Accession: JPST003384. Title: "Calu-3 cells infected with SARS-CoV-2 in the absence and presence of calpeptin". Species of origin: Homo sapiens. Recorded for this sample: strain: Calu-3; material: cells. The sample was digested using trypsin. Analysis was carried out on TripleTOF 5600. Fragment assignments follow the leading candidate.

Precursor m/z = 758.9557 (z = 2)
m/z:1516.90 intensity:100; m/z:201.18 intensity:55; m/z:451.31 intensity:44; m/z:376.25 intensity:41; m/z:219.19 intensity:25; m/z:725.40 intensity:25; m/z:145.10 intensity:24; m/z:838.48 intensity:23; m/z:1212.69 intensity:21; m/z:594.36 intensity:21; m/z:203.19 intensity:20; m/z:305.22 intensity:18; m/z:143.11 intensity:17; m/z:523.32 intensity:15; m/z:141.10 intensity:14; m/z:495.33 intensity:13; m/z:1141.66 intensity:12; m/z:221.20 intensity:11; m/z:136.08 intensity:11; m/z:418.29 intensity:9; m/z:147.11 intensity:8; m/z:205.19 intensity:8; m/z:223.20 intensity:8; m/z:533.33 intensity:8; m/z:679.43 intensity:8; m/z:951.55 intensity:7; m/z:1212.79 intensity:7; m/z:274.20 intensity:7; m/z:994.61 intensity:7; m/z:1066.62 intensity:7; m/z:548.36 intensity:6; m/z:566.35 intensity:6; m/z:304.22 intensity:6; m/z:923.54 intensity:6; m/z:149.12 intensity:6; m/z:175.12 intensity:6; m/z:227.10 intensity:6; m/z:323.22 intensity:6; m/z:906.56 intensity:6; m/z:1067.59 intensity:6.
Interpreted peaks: y1 +K[iTRAQ8plex] 451.31, y2 +D 566.35, y3 +I 679.43, y5 +MI 923.54, y7 +FA 1141.66, b1 +[iTRAQ8plex]-A 376.25, b2 +F 523.32, b3 +A 594.36, b4 +M 725.40, b5 +I 838.48, b6 +I 951.55, a2 495.33, precursor 1516.90
Proposed peptide: [iTRAQ8plex]-AFAMIIDK[iTRAQ8plex]
Confidence in the match: 99%
Modified residues: an iTRAQ 8-plex tag on the N-terminus and an iTRAQ 8-plex tag on K8
Elemental formula: C56[13C]14H117N15[15N]2O17S
Calculated monoisotopic mass: 1515.8944 Da
Intensity explained: 49%
Backbone bonds with an ion: 7 of 7
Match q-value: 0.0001
Stretches of unproven order: none